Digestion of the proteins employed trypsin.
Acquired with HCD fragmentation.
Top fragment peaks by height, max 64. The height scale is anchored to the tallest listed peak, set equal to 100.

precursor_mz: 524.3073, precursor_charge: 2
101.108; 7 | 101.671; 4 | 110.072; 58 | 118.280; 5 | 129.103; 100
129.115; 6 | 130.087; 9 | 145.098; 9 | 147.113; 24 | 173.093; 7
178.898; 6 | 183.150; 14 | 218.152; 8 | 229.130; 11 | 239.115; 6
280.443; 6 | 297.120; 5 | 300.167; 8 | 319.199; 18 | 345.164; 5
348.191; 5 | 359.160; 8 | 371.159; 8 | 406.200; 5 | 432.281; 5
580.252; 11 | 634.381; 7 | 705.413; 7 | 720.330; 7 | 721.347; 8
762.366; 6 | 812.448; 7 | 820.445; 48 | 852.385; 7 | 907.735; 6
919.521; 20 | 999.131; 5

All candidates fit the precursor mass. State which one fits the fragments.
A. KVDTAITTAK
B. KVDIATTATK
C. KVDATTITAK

KVDATTITAK (C).

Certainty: firm
Peak identities: {"147.11": "y1", "218.15": "y2", "319.20": "y3", "432.28": "y4", "634.38": "y6", "705.41": "y7", "820.45": "y8", "919.52": "y9", "129.10": "y1-H2O", "130.09": "y1-NH3", "812.45": "b8-H2O", "101.11": "a1"}